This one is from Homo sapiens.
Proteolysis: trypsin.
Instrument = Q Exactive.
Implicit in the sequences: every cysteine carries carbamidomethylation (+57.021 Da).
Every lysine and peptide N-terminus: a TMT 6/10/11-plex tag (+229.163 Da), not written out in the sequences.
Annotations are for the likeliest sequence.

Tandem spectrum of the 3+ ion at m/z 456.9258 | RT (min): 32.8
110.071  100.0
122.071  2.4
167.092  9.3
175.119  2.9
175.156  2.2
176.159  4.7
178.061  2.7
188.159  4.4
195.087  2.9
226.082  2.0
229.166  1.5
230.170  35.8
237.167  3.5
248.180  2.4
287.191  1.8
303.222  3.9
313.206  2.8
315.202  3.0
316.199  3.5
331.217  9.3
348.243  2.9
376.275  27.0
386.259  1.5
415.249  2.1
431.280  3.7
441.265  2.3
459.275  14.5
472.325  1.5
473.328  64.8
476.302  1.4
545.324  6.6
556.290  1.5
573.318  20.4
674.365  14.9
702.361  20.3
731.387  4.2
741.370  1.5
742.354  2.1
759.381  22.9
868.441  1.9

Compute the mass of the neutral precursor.
From (m/z − 1.00728) × 3 we get 1367.756 Da.

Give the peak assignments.
* 376.275 = y1 +K
* 473.328 = y2 +P
* 237.167 = y2++
* 331.217 = b1 +T
* 459.275 = b2 +Q
* 573.318 = b3 +N
* 702.361 = b4 +E
* 759.381 = b5 +G
* 441.265 = b2-H2O
* 556.290 = b3-NH3
* 741.370 = b5-H2O
* 742.354 = b5-NH3
* 303.222 = a1
* 431.280 = a2
* 545.324 = a3
* 674.365 = a4
* 731.387 = a5
* 167.092 = int(GH-CO)
* 195.087 = int(GH)
* 110.071 = imm(H)
* 230.170 = cleaved tag

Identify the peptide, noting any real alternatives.
* TQNEGHPK (99%)

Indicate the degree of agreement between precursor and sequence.
The expected m/z is 456.9260, making the error -0.5 ppm.

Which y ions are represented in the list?
y1 and y2.

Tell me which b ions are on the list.
b1, b2, b3, b4 and b5.

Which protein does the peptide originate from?
Peptidyl-prolyl cis-trans isomerase FKBP7 (FKBP7, Q9Y680), residues 76 to 83.